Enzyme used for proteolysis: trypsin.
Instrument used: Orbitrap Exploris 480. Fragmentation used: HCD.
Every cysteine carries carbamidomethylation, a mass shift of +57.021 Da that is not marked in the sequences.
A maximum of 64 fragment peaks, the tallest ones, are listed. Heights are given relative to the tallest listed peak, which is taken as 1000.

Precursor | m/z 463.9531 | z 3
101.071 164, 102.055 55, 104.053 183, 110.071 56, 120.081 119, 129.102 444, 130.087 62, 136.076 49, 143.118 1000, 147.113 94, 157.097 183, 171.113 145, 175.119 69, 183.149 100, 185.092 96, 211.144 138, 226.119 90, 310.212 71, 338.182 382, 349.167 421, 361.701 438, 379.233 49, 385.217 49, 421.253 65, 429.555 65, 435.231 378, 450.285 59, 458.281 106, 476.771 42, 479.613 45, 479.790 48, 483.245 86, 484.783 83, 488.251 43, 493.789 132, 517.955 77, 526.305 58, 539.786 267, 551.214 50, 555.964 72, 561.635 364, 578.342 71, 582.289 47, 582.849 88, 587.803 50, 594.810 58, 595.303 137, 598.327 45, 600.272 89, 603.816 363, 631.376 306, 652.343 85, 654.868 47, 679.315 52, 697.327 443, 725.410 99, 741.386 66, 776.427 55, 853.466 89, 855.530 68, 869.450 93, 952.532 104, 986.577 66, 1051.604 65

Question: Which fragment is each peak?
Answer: {"y1": 175.119, "y3": 450.285, "y4": 578.342, "y5": 725.410, "y6": 853.466, "y7": 952.532, "y7++": 476.771, "y8": 1051.604, "y8++": 526.305, "y9++": 582.849, "y10++": 631.376, "y10+++": 421.253, "b4-NH3++": 211.144, "parent-NH3+++": 458.281, "Imm-Q": 101.071, "Imm-F": 120.081}

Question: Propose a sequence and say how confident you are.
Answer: KPLVVQFQKFR
Match confidence: 99%